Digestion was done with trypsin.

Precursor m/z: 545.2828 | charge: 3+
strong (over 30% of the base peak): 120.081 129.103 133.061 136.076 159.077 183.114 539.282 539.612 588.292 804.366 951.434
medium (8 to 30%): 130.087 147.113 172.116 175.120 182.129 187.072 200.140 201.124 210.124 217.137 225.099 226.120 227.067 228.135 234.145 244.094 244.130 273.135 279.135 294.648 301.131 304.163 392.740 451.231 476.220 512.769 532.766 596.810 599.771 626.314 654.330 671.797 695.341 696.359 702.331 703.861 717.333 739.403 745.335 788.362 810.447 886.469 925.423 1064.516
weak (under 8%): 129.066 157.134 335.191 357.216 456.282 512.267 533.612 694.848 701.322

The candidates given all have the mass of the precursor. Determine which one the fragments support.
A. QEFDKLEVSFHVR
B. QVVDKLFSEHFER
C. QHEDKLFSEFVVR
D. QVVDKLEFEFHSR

B, which is QVVDKLFSEHFER. The b and y ions that match come to 1 for A, 16 for B, 1 for C and 9 for D.

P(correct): 0.99
Peaks accounted for: immonium F 120.081; y1 175.120; a2 200.140; b2-18 210.124; y3^2+ 226.120; b2 228.135; int(DK) 244.130; y4^2+ 294.648; y2 304.163; int(DKL) 357.216; y3 451.231; int(VDKL) 456.282; y7^2+ 476.220; y8^2+ 532.766; parent-18^3+ 539.282; parent-17^3+ 539.612; y4 588.292; y9^2+ 596.810; y10^2+ 654.330; y11-18^2+ 694.848; y11-17^2+ 695.341; y11^2+ 703.861; y5 717.333; y6 804.366; y7 951.434; y8 1064.516